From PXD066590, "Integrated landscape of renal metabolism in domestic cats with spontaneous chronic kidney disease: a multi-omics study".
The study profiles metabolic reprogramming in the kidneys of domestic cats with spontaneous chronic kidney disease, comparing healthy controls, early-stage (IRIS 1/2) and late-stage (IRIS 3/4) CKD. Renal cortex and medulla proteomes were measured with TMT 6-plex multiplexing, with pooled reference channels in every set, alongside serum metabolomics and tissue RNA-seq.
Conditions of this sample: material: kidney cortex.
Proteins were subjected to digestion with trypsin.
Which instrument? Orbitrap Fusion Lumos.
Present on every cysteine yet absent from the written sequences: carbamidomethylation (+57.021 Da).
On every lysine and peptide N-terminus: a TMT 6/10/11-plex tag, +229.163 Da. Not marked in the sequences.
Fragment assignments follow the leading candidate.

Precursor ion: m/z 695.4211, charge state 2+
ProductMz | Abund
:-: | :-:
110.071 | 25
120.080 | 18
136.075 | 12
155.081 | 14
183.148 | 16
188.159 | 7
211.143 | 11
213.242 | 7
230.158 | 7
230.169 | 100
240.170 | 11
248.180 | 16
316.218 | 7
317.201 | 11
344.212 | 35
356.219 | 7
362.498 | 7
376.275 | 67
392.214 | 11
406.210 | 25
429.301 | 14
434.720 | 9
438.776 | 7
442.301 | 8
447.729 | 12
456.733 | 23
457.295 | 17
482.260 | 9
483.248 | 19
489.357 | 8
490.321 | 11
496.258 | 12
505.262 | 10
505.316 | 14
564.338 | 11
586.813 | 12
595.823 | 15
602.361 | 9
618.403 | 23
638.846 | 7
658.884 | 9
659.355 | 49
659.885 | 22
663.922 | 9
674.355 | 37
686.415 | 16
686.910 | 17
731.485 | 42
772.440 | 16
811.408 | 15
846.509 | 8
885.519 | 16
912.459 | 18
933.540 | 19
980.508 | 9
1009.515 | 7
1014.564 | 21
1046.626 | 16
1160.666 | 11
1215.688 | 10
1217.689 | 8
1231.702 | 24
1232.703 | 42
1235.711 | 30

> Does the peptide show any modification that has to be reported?
No.

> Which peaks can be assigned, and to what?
{"cleaved tag": 230.169, "a1": 316.218, "b1": 344.212, "int. LLE": 356.219, "y1": 376.275, "a2": 429.301, "b2": 457.295, "y2": 505.316, "y3": 618.403, "b4": 659.355, "precursor-H2O²⁺": 686.415, "precursor-NH3²⁺": 686.910, "y4": 731.485, "b5": 772.440, "y5": 846.509, "b6": 885.519, "y6": 933.540, "b7": 1014.564, "y7": 1046.626}

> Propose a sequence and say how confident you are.
NLSDLLEK, high

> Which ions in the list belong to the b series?
b1, b2, b4, b5, b6 and b7.

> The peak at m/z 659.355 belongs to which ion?
The m/z 659.355 peak is b4, meaning the first 4 residues (NLSD), charge 1+.